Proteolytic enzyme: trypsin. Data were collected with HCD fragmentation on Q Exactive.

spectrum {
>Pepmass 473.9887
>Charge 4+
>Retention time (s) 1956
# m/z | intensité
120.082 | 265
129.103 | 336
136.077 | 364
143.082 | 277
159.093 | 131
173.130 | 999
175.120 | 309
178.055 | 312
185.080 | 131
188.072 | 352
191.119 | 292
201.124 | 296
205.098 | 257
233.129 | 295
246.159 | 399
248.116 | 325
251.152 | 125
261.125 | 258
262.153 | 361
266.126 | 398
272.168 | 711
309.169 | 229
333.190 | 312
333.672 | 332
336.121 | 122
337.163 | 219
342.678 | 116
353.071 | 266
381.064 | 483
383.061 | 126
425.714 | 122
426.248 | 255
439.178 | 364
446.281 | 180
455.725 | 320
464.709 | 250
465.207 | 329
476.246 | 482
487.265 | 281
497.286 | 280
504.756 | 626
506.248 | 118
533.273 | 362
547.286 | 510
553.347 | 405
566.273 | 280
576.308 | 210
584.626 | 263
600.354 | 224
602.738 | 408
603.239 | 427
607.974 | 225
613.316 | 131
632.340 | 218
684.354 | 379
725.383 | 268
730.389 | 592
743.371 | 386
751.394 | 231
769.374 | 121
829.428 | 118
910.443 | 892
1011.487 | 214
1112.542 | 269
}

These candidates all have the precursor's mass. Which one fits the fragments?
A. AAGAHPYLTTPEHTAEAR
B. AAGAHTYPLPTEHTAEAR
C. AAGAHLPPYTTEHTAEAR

Answer: A

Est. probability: 99%
Fragment matches: 910.443 y8 | 547.286 y5 | 246.159 y2 | 266.126 internal GAH | 743.371 y13 2+ | 684.354 y6 | 136.077 imm Y | 333.672 y6-H2O 2+ | 455.725 y8 2+ | 175.120 y1 | 143.082 b2 | 1112.542 y10 | 607.974 y17 3+ | 337.163 internal AGAH | 1011.487 y9 | 576.308 internal PYLTT | 613.316 y11 2+ | 506.248 y9 2+ | 342.678 y6 2+